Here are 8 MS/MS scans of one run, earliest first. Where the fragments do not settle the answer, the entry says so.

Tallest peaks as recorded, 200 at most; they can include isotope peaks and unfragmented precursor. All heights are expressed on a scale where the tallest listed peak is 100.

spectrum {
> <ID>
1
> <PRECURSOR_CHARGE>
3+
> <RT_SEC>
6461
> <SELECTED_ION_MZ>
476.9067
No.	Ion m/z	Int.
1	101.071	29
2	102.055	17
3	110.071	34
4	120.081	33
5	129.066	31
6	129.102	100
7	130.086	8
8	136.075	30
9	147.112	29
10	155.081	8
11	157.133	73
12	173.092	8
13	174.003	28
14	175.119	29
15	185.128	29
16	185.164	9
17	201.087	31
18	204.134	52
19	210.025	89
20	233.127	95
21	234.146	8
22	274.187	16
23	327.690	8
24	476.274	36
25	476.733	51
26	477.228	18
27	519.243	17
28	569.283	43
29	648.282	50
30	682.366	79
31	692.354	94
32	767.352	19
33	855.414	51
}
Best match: GGAHFVLVEEADGK
Confidence in the match: 0.90
Calculated monoisotopic mass: 1427.7045 Da | Bond coverage: 6 of 13
Fragment annotation:
147.112: y1 +K
204.134: y2 +G
519.243: y5 +EAD
648.282: y6 +E
569.283: b6
682.366: b7 +L
129.102: y1-H2O
130.086: y1-NH3
102.055: E immonium
110.071: H immonium
120.081: F immonium

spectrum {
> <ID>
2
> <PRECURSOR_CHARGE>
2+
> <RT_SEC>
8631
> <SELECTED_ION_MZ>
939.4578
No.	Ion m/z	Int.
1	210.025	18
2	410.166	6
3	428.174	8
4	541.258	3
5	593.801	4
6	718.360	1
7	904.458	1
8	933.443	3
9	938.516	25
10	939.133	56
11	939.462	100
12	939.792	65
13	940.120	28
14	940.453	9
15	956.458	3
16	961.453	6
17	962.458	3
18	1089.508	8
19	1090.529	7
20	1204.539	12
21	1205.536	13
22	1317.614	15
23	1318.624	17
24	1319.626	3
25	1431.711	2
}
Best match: LALEQAC(+57.02)MGDDLSLSVR
Confidence in the match: 0.35
Fragment annotation:
904.458: y8
939.462: prec++

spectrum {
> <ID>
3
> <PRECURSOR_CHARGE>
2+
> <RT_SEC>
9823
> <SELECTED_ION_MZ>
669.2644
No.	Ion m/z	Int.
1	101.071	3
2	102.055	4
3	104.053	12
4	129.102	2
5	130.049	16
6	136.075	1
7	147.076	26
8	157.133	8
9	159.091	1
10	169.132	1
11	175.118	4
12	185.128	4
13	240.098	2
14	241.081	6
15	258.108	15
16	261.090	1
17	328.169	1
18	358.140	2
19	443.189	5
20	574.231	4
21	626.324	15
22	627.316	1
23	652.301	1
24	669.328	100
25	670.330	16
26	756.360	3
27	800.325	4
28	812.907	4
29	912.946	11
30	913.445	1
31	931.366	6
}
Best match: MPVMDPEMMEQ
Confidence in the match: 0.90
Calculated monoisotopic mass: 1336.5172 Da | Bond coverage: 5 of 10
Fragment annotation:
147.076: y1 +Q
328.169: b3 +MPV
574.231: b5 +MD
800.325: b7 +PE
931.366: b8 +M
130.049: y1-NH3
258.108: y2-H2O
261.090: int(EM)
358.140: int(PEM)
101.071: Q immonium
102.055: E immonium
104.053: M immonium

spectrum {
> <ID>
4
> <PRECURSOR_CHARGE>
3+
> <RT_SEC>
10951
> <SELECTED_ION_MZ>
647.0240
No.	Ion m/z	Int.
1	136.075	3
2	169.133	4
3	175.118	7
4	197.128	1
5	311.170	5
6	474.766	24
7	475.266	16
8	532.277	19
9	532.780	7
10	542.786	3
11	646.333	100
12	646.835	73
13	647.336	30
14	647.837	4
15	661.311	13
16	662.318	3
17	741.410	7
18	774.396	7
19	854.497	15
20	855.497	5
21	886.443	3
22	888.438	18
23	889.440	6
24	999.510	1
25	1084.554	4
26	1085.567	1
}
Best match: no peptide assigned

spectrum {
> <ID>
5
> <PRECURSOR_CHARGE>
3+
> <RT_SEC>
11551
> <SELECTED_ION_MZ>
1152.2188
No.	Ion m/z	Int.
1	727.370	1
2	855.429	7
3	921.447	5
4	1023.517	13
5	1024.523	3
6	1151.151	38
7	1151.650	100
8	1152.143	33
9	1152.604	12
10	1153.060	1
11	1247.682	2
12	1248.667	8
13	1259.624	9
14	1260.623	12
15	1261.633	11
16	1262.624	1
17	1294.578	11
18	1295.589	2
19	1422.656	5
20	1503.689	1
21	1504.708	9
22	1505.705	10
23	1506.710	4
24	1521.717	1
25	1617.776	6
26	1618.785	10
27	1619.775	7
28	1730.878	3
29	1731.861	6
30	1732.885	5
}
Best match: RAEALADQPAPQGWDVEVVQGANMGALSDMTAR
Confidence in the match: 0.60
Fragment annotation:
921.447: y9
1294.578: y13
1422.656: y14 +Q
1521.717: y15 +V
727.370: b7
855.429: b8 +Q
1023.517: b10 +PA
1503.689: y15-H2O
1504.708: y15-NH3
1505.705: y29-NH3++
1024.523: b10 isotope
1295.589: y13 isotope

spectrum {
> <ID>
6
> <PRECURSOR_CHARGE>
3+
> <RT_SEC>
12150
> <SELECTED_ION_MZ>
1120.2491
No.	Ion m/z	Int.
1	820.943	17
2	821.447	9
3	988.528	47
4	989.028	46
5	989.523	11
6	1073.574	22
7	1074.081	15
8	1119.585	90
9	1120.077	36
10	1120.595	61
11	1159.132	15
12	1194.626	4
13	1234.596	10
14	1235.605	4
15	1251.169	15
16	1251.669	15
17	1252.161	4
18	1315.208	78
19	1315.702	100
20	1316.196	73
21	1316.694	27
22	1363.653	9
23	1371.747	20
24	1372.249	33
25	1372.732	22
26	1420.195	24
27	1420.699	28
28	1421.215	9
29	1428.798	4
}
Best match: no confident match

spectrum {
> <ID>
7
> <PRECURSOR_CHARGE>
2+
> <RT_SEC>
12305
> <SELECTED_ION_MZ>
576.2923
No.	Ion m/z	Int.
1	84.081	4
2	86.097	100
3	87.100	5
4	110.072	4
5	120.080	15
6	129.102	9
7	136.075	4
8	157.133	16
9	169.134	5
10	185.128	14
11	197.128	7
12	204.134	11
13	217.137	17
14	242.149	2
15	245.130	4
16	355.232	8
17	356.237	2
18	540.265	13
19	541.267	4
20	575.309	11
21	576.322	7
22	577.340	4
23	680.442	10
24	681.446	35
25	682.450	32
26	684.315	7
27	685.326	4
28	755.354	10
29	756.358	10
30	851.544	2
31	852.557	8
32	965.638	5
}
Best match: not identified

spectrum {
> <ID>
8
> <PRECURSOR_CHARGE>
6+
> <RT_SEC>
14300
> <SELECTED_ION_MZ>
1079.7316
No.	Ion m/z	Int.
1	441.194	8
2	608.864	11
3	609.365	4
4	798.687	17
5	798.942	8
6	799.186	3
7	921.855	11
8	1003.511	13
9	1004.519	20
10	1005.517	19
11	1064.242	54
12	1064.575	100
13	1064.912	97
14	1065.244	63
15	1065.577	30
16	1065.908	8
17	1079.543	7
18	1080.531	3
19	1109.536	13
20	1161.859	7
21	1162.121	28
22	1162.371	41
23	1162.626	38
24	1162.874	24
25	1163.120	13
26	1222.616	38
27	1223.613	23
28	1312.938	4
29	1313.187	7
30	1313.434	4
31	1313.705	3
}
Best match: none found

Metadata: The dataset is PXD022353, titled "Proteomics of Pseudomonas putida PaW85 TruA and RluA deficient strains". The biological material was derived from Pseudomonas putida KT2440. Recorded for this sample: strain: PaW85 (KT2440 isogenic); material: whole cells; genotype: rluA deletion; medium: M9 glucose + casamino acids; time: mid-log phase. Enzyme: trypsin. The instrument in this experiment was LTQ Orbitrap XL.